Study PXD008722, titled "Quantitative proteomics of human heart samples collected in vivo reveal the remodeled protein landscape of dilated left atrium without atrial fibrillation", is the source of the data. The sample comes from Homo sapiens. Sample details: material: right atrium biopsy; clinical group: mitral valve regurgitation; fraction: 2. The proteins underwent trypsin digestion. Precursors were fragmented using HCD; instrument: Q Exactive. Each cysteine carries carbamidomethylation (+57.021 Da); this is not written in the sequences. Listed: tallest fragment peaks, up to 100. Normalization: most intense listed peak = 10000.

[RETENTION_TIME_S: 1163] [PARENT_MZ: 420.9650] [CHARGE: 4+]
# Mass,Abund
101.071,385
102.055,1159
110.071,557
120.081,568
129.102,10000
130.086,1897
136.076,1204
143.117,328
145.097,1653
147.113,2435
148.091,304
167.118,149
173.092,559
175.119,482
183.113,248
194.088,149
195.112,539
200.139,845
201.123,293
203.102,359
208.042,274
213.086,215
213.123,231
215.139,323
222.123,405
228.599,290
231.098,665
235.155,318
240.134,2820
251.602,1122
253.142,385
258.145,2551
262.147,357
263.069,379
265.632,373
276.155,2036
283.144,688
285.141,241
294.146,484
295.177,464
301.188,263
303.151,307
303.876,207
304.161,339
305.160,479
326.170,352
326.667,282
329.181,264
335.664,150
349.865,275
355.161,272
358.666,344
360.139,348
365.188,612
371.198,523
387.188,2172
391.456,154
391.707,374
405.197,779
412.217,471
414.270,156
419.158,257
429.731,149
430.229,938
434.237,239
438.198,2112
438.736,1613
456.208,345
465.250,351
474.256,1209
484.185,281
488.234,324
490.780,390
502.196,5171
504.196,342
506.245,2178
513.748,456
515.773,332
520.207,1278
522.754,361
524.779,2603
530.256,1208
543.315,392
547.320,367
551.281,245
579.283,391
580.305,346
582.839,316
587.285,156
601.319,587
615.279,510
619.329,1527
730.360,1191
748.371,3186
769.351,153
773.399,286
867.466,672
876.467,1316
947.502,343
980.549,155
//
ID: EKM[Oxidation]DLTAKELTEEK
Probability: 0.99
Theoretical neutral mass: 1679.8288 Da | Error: +1.3 ppm | Bonds covered: 11 of 13 | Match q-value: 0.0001 | Protein: Malate dehydrogenase, cytoplasmic (MDH1, P40925) | Residues: 311-324 | Observed mass: 1679.831 Da | Order taken from the database: E1-K2, M3-D4
Matched peaks:
  102.06 a1
  129.10 y1-H2O
  130.09 y1-NH3
  145.10 TA-CO internal
  147.11 y1
  173.09 TA internal
  194.09 b3-H2O(2+)
  200.14 AK internal
  203.10 y3(2+)
  213.09 TE-H2O internal
  215.14 LT internal
  231.10 TE internal
  240.13 b2-H2O
  251.60 b4-H2O(2+)
  258.15 b2
  263.07 M[Oxidation]D internal
  276.16 y2
  301.19 TAK internal
  329.18 AKE internal
  358.67 b6-H2O(2+)
  360.14 TEE internal
  387.19 y3-H2O
  405.20 y3
  414.27 LTAK internal
  429.73 y7-H2O(2+)
  430.23 TAKE internal
  438.74 y7(2+)
  456.21 b4-CH4SO
  465.25 y8-H2O(2+)
  474.26 y8(2+)
  488.23 y4-H2O
  502.20 b4-H2O
  506.25 y4
  515.77 y9-H2O(2+)
  520.21 b4
  522.75 b9-H2O(2+)
  524.78 y9(2+)
  601.32 y5-H2O
  615.28 b5-H2O
  619.33 y5
  730.36 y6-H2O
  748.37 y6
  876.47 y7
  947.50 y8